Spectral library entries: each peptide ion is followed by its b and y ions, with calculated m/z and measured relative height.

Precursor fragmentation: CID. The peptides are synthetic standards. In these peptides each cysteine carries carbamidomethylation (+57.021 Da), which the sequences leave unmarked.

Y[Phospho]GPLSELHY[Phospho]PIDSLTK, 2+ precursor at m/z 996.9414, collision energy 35
```text
- 301.058=2 (b_2)
- 361.245=5 (y_3)
- 398.111=5 (b_3)
- 448.277=58 (y_4)
- 489.210=3 (b_8^2)
- 508.739=3 (y_8^2)
- 511.195=6 (b_4)
- 563.304=16 (y_5)
- 577.268=4 (y_9^2)
- 598.227=4 (b_5)
- 610.725=6 (b_9^2)
- 633.810=6 (y_10^2)
- 659.251=5 (b_10^2)
- 676.388=6 (y_6)
- 698.331=5 (y_11^2)
- 715.793=3 (b_11^2)
- 727.270=9 (b_6)
- 741.847=40 (y_12^2)
- 773.440=100 (y_7)
- 798.389=10 (y_13^2)
- 816.823=15 (b_13^2)
- 840.354=13 (b_7)
- 846.916=63 (y_14^2)
- 873.365=21 (b_14^2)
- 875.427=12 (y_15^2)
- 923.889=42 (b_15^2)
- 977.413=46 (b_8)
- 1016.470=43 (y_8)
- 1153.529=47 (y_9)
- 1220.443=97 (b_9)
- 1266.613=38 (y_10)
- 1317.495=5 (b_10)
- 1395.656=13 (y_11)
- 1430.579=39 (b_11)
- 1482.688=18 (y_12)
- 1545.606=100 (b_12)
- 1595.772=3 (y_13)
- 1632.638=5 (b_13)
- 1692.824=1 (y_14)
- 1745.722=5 (b_14)
- 1749.846=5 (y_15)
- 1846.770=3 (b_15)
```

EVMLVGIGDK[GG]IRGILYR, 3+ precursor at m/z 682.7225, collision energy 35
```text
- 229.118=3 (b_2)
- 360.159=5 (b_3)
- 389.240=4 (y_6^2)
- 445.782=2 (y_7^2)
- 473.243=8 (b_4)
- 564.350=2 (y_4)
- 566.851=7 (y_8^2)
- 572.311=8 (b_5)
- 621.372=3 (y_5)
- 624.365=8 (y_9^2)
- 629.333=4 (b_6)
- 635.347=2 (b_11^2)
- 652.875=57 (y_10^2)
- 709.417=17 (y_11^2)
- 713.398=1 (b_12^2)
- 737.928=100 (y_12^2)
- 742.417=5 (b_7)
- 777.473=1 (y_6)
- 787.462=50 (y_13^2)
- 799.438=1 (b_8)
- 844.004=17 (y_14^2)
- 909.525=34 (y_15^2)
- 1132.695=2 (y_8)
```

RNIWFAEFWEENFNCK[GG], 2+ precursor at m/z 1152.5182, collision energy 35
```text
- 384.235=6 (b_3)
- 421.186=22 (y_2)
- 535.229=25 (y_3)
- 570.315=26 (b_4)
- 682.298=24 (y_4)
- 690.330=6 (b_10^2)
- 717.383=42 (b_5)
- 758.812=1 (y_10^2)
- 788.420=41 (b_6)
- 794.330=3 (y_11^2)
- 796.341=32 (y_5)
- 811.873=2 (b_12^2)
- 885.407=2 (b_13^2)
- 917.463=100 (b_7)
- 925.383=31 (y_6)
- 942.429=1 (b_14^2)
- 1022.444=12 (b_15^2)
- 1054.426=47 (y_7)
- 1064.531=92 (b_8)
- 1240.505=54 (y_8)
- 1250.611=87 (b_9)
- 1379.653=67 (b_10)
- 1387.574=44 (y_9)
- 1508.696=53 (b_11)
- 1516.616=21 (y_10)
- 1587.653=25 (y_11)
- 1622.739=27 (b_12)
- 1734.722=18 (y_12)
- 1769.807=35 (b_13)
- 1883.850=27 (b_14)
- 1920.801=9 (y_13)
```

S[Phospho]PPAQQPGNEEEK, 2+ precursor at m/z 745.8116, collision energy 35
```text
- 265.058=2 (b_2)
- 276.155=2 (y_2)
- 405.198=5 (y_3)
- 433.148=2 (b_4)
- 529.741=1 (y_9^2)
- 534.241=3 (y_4)
- 561.207=6 (b_5)
- 613.786=41 (y_11^2)
- 648.284=3 (y_5)
- 662.312=13 (y_12^2)
- 689.265=56 (b_6)
- 705.305=3 (y_6)
- 802.358=100 (y_7)
- 930.416=21 (y_8)
- 1058.475=11 (y_9)
- 1086.425=2 (b_10)
- 1129.512=24 (y_10)
- 1215.468=3 (b_11)
- 1226.565=3 (y_11)
- 1344.510=3 (b_12)
```

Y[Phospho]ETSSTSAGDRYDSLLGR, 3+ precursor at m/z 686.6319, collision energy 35
```text
- 345.224=4 (y_3)
- 373.080=20 (b_2)
- 458.309=2 (y_4)
- 474.127=11 (b_3)
- 490.270=6 (y_8^2)
- 545.341=7 (y_5)
- 547.783=3 (y_9^2)
- 561.159=2 (b_4)
- 576.294=17 (y_10^2)
- 611.812=16 (y_11^2)
- 618.232=3 (b_11^2)
- 648.191=6 (b_5)
- 655.328=20 (y_12^2)
- 660.367=13 (y_6)
- 699.764=1 (b_12^2)
- 705.852=23 (y_13^2)
- 749.239=37 (b_6)
- 757.278=5 (b_13^2)
- 792.884=55 (y_15^2)
- 800.794=2 (b_14^2)
- 823.431=2 (y_7)
- 836.271=3 (b_7)
- 843.408=100 (y_16^2)
- 857.336=1 (b_15^2)
- 907.308=2 (b_8)
- 907.929=4 (y_17^2)
- 913.878=3 (b_16^2)
- 942.388=1 (b_17^2)
- 964.330=3 (b_9)
- 979.532=1 (y_8)
- 1079.356=2 (b_10)
```

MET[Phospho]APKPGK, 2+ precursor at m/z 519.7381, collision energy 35
```text
- 204.134=6 (y_2)
- 215.145=2 (y_4^2)
- 261.090=43 (b_2)
- 263.671=5 (y_5^2)
- 301.187=100 (y_3)
- 369.648=4 (b_6^2)
- 389.697=5 (y_7^2)
- 418.175=5 (b_7^2)
- 429.282=18 (y_4)
- 442.104=76 (b_3)
- 446.685=11 (b_8^2)
- 454.218=17 (y_8^2)
- 513.141=39 (b_4)
- 526.335=54 (y_5)
- 597.372=47 (y_6)
- 610.194=5 (b_5)
- 738.289=27 (b_6)
- 778.386=42 (y_7)
- 835.342=3 (b_7)
- 892.363=6 (b_8)
- 907.428=10 (y_8)
```

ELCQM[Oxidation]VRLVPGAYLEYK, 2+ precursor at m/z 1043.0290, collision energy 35
```text
- 310.176=8 (y_2)
- 439.219=4 (y_3)
- 552.303=8 (y_4)
- 715.366=12 (y_5)
- 843.425=4 (y_7)
- 888.445=8 (b_15^2)
- 921.966=16 (y_15^2)
- 933.428=4 (b_7)
- 940.477=100 (y_8)
- 969.976=8 (b_16^2)
- 978.508=8 (y_16^2)
- 1145.581=88 (b_9)
- 1308.731=4 (y_11)
- 1370.692=8 (b_12)
- 1533.755=8 (b_13)
- 1646.839=4 (b_14)
- 1775.882=12 (b_15)
```